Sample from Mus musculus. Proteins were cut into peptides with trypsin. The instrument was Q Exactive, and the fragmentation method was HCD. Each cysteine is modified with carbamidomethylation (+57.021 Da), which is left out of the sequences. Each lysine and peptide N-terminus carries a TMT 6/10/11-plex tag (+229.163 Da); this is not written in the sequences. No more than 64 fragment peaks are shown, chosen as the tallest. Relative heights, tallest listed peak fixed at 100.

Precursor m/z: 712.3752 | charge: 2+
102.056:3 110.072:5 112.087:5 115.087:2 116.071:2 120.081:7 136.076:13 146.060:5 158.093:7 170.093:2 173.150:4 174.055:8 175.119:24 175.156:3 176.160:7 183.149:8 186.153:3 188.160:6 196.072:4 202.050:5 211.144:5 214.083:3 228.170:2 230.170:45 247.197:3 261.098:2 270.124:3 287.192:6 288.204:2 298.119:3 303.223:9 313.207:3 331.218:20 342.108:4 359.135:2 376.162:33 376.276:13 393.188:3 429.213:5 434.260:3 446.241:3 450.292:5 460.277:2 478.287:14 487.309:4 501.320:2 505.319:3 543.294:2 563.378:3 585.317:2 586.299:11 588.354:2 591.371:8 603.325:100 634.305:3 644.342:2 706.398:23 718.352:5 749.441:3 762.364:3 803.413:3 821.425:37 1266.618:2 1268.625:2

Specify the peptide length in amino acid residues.
Length: 9 residues.

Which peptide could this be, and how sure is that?
TFLDDPIW(diox)R
Est. probability: 90%

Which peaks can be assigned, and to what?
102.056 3 ?
110.072 5 ?
112.087 5 immonium R-17
115.087 2 ?
116.071 2 ?
120.081 7 immonium F
136.076 13 ?
146.060 5 ?
158.093 7 y1-17
170.093 2 ?
173.150 4 ?
174.055 8 ?
175.119 24 y1
175.156 3 ?
176.160 7 ?
183.149 8 int. PI-28
186.153 3 ?
188.160 6 ?
196.072 4 ?
202.050 5 ?
211.144 5 int. PI
214.083 3 ?
228.170 2 ?
230.170 45 whole tag
247.197 3 ?
261.098 2 ?
270.124 3 ?
287.192 6 ?
288.204 2 ?
298.119 3 ?
303.223 9 a1
313.207 3 ?
331.218 20 b1
342.108 4 ?
359.135 2 ?
376.162 33 y2-17
376.276 13 ?
393.188 3 y2
429.213 5 int. PIW(diox)
434.260 3 ?
446.241 3 ?
450.292 5 a2
460.277 2 b2-18
478.287 14 b2
487.309 4 ?
501.320 2 ?
505.319 3 ?
543.294 2 ?
563.378 3 a3
585.317 2 y4-18
586.299 11 y4-17
588.354 2 ?
591.371 8 b3
603.325 100 y4
634.305 3 ?
644.342 2 ?
706.398 23 b4
718.352 5 y5
749.441 3 ?
762.364 3 ?
803.413 3 b5-18
821.425 37 b5
1266.618 2 ?
1268.625 2 ?

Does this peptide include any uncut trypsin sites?
No.